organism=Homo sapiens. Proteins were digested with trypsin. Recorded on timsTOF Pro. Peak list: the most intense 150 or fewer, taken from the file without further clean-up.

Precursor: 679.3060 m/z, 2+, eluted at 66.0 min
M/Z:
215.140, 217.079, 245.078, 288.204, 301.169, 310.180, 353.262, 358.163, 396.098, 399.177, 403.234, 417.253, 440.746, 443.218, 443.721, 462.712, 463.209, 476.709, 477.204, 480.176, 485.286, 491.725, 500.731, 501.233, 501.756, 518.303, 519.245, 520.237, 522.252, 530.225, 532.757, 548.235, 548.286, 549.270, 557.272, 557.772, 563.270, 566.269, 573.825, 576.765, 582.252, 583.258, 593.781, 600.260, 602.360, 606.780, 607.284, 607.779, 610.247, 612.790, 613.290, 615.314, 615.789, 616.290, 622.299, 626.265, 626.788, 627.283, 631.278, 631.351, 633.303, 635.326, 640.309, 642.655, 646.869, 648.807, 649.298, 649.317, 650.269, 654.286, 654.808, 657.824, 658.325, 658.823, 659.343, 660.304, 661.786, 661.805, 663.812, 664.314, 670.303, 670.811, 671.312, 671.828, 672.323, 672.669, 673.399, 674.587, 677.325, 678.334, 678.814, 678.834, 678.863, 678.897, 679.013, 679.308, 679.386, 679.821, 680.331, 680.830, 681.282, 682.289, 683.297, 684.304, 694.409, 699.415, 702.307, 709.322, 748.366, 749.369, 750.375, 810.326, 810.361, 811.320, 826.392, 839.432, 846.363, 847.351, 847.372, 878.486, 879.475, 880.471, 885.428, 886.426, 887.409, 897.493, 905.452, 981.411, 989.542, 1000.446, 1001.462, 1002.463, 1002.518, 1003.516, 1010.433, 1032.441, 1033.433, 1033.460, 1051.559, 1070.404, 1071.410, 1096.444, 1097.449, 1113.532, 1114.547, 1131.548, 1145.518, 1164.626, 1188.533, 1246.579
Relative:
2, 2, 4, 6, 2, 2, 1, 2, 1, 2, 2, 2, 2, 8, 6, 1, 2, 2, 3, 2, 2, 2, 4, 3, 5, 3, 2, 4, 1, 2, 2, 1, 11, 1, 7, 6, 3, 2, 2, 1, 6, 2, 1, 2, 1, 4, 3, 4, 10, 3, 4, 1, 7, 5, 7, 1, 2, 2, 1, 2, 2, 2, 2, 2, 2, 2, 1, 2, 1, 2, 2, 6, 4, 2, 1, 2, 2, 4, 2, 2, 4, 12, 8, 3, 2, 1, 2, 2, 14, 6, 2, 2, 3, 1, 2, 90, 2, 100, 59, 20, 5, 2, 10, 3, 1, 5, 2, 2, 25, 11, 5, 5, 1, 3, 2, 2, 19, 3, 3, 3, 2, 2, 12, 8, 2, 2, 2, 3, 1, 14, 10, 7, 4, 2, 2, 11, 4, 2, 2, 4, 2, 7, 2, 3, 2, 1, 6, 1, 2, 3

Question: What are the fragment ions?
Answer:
  288.204 y2 +LR
  417.253 y3 +E
  548.286 y4 +M
  677.325 y5 +E
  748.366 y6 +A
  885.428 y7 +H
  443.218 y7++
  1000.446 y8 +D
  500.731 y8++
  1113.532 y9 +I
  557.272 y9++
  245.078 b2 +DE
  358.163 b3 +I
  610.247 b5 +DH
  681.282 b6 +A
  810.326 b7 +E
  1070.404 b9 +ME
  660.304 y5-NH3
  491.725 y8-H2O++
  612.790 y10-H2O++
  613.290 y10-NH3++
  217.079 a2
  582.252 a5
  670.303 p-H2O++
  679.308 p++
  443.721 y7++ iso1
  501.233 y8++ iso1
  557.772 y9++ iso1
  583.258 a5 iso1
  678.334 y5 iso1
  682.289 b6 iso1
  749.369 y6 iso1
  750.375 y6 iso2
  886.426 y7 iso1
  1071.410 b9 iso1

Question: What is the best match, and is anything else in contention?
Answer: DEIDHAEMELR 99%

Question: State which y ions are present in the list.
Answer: y2, y3, y4, y5, y6, y7, y8 and y9.